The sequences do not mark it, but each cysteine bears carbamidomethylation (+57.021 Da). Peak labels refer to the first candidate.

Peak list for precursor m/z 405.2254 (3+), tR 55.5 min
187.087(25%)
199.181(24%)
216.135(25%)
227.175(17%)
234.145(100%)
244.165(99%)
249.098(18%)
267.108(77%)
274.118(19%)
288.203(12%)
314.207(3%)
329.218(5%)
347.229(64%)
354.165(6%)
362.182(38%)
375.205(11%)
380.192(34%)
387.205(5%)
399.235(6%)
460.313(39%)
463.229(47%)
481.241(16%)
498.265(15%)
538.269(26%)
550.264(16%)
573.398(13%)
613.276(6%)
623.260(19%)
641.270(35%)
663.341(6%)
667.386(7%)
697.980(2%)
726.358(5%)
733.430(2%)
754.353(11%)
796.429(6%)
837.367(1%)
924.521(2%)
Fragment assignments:
y2 +SK	234.145
y3 +L	347.229
y4 +I	460.313
y5 +L	573.398
y6 +C	733.430
b2 +HE	267.108
b3 +I	380.192
b4 +T	481.241
b5 +C	641.270
b6 +L	754.353
y2-H2O	216.135
y3-H2O	329.218
b2-H2O	249.098
b3-H2O	362.182
b4-H2O	463.229
b5-H2O	623.260
a5	613.276
a6	726.358
int LI-CO	199.181
int LI	227.175
int ILS	314.207
int CLI	387.205
ID: HEITCLILSK [0.99]
Modifications: only the fixed ones; Molecular formula: C53H92N14O16S; Matched intensity: 70%; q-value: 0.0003

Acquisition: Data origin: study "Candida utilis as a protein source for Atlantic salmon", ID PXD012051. The sample analysed here came from Salmo salar. Sample details: material: blood plasma. Proteolysis was carried out with trypsin. Instrument = Q Exactive.